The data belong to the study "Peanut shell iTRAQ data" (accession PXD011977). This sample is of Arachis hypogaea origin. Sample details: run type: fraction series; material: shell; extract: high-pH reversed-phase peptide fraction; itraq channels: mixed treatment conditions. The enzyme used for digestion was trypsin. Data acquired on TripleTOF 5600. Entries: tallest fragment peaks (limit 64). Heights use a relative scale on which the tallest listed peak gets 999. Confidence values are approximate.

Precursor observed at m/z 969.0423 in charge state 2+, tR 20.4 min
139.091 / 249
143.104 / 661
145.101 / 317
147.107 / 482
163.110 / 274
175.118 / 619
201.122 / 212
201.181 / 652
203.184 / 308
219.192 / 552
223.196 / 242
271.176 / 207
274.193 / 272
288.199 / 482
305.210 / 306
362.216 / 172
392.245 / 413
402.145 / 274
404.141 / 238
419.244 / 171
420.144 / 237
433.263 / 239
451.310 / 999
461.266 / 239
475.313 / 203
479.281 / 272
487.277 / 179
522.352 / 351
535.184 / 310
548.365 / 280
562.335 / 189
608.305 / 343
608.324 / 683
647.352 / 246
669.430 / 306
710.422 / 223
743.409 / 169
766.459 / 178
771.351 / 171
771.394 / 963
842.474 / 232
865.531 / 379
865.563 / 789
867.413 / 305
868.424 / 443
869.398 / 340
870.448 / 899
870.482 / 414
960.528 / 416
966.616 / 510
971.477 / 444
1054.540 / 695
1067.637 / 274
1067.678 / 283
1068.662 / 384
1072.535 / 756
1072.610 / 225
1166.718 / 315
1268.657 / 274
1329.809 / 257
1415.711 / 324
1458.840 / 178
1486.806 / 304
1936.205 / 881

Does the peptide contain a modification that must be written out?
Yes, the peptide bears an iTRAQ 8-plex tag on the N-terminus and an iTRAQ 8-plex tag on K12.

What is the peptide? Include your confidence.
(+304.21)-SSEYVTTPVFAK(+304.21)
Confidence: secure, 99%

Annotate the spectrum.
* 451.310 = y1
* 771.394 = b4
* 870.448 = b5
* 1072.535 = b7
* 1054.540 = b7-H2O
* 608.324 = b3
* 960.528 = p-NH3++
* 392.245 = b1
* 865.531 = y5
* 522.352 = y2
* 1415.711 = b10
* 1166.718 = y8
* 669.430 = y3
* 305.210 = intact tag
* 1067.637 = y7
* 1268.657 = b9
* 479.281 = b2
* 461.266 = b2-H2O
* 1458.840 = y10